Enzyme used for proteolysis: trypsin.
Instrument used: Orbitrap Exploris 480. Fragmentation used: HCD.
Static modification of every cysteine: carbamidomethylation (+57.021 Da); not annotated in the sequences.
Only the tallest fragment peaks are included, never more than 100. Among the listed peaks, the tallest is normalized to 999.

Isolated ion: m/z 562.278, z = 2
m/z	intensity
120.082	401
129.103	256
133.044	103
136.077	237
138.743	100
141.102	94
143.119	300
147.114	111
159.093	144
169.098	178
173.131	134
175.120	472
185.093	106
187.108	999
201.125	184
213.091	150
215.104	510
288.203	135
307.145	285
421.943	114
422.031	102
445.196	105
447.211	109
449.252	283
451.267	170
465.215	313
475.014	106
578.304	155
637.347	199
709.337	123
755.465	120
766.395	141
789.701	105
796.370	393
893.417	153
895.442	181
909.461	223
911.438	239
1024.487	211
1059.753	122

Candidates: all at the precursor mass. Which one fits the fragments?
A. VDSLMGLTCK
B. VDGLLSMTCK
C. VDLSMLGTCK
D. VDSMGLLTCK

Answer: C, VDLSMLGTCK.

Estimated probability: 99%
Interpreted peaks: [(129.103, "y1-H2O"), (133.044, "immonium C(cam)"), (147.114, "y1"), (187.108, "a2"), (215.104, "b2"), (307.145, "y2"), (447.211, "y4-H2O"), (465.215, "y4"), (578.304, "y5"), (709.337, "y6"), (796.370, "y7"), (909.461, "y8"), (1024.487, "y9")]